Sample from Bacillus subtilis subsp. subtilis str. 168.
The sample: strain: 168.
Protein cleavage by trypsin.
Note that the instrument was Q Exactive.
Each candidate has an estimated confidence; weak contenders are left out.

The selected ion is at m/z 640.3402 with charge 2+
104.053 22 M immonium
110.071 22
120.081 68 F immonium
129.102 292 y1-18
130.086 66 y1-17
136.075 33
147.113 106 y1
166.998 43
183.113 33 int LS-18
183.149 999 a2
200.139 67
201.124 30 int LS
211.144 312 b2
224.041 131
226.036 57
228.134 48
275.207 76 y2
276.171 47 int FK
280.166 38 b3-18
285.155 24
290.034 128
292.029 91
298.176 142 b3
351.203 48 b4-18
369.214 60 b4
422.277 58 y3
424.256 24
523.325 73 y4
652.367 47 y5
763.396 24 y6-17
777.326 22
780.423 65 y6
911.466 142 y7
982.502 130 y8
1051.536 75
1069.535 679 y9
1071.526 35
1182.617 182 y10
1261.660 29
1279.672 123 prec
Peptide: PLSAMQETFKK - secure, 99%
Modified residues: none
Formula: C57H94N14O17S
Monoisotopic mass: 1278.6642 Da
Matched intensity: 82%
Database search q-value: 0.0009
Protein match: Aconitate hydratase A (citB, P09339)
Species: Bacillus subtilis
Peptide ends: one end was not made by the enzyme
Order not shown by the fragments: none